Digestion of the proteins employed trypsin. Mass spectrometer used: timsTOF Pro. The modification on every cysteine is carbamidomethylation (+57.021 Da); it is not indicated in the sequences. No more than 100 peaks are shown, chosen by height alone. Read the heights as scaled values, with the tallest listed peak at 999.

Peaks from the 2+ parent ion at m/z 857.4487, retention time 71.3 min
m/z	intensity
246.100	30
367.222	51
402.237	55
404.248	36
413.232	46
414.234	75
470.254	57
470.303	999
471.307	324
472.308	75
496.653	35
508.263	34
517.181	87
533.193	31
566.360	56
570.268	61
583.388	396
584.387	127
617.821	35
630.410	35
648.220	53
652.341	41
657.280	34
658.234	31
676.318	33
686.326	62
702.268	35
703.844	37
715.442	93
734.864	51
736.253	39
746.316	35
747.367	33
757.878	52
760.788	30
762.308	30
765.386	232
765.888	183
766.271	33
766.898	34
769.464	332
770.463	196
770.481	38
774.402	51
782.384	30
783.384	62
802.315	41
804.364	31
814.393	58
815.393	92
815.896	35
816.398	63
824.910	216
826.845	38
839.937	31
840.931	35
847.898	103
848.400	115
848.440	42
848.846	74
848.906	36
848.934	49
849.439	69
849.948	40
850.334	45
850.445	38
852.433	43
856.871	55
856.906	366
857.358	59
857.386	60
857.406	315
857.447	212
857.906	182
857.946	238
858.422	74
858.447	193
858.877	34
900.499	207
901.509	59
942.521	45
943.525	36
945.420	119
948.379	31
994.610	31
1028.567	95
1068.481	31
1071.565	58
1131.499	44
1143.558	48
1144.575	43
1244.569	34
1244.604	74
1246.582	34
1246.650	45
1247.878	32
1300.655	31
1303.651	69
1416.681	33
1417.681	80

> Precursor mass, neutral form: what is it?
1712.883 Da [(m/z − 1.00728) × 2].

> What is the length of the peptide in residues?
Residue count: 15.

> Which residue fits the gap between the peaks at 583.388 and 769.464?
The step is 186.076; tryptophan (W) has residue mass 186.079 and matches it.

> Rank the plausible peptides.
1. AILDGTDQMWLPVVR	almost certain

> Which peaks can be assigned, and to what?
413.232 = b4 | 470.254 = b5 | 470.303 = y4 | 471.307 = y4 M+1 | 472.308 = y4 M+2 | 566.360 = y5-17 | 583.388 = y5 | 584.387 = y5 M+1 | 686.326 = b7 | 765.386 = y13^2 | 765.888 = y13^2 M+1 | 769.464 = y6 | 770.463 = y6 M+1 | 814.393 = b8 | 848.440 = precursor-18^2 | 848.934 = precursor-17^2 | 849.439 = precursor-17^2 M+1 | 849.948 = precursor-17^2 M+2 | 850.445 = precursor-17^2 M+3 | 857.447 = precursor^2 | 857.946 = precursor^2 M+1 | 858.447 = precursor^2 M+2 | 900.499 = y7 | 901.509 = y7 M+1 | 945.420 = b9 | 1028.567 = y8 | 1131.499 = b10 | 1244.604 = b11 | 1416.681 = y12

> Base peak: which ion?
Peak at m/z 470.303, assigned y4: the last 4 residues (PVVR), charge 1+.

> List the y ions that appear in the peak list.
y4, y5, y6, y7, y8, y12 and y13.

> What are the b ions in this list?
b4, b5, b7, b8, b9, b10 and b11.